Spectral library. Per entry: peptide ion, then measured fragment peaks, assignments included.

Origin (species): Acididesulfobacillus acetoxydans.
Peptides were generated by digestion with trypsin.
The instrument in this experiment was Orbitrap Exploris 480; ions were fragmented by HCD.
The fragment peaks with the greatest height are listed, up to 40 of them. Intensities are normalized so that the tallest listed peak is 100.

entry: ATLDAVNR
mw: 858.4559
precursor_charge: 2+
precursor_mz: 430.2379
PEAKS
* 574.297   100 <y(5)>
* 687.382   70 <y(6)>
* 459.270   54 <y(4)>
* 145.098   29 <a(2)>
* 129.103   26
* 173.093   23 <b(2)>
* 187.145   14 <TL-CO internal>
* 573.339   13
* 388.233   12 <y(3)>
* 100.076   12
* 175.120   11 <y(1)>
* 127.087   7
* 268.167   6 <b(3)-H2O>
* 289.163   6 <y(2)>
* 229.118   6 <LD internal>
* 788.426   6 <y(7)>
* 272.136   6 <y(2)-NH3>
* 337.712   5
* 155.082   5 <b(2)-H2O>
* 147.114   4
* 201.125   4 <LD-CO internal>
* 197.130   4 <TL-H2O internal>
* 288.175   4
* 136.076   4
* 187.073   4 <DA internal>
* 110.072   3
* 253.094   3
* 558.314   3
* 215.140   3 <TL internal>
* 659.427   3
* 432.220   3
* 557.279   3
* 546.343   3
* 143.119   3
* 798.410   3
* 200.140   3
* 110.061   3
* 670.359   3 <y(6)-NH3>
* 300.156   3 <LDA internal>
* 556.289   3 <y(5)-H2O>
Conf.: 99%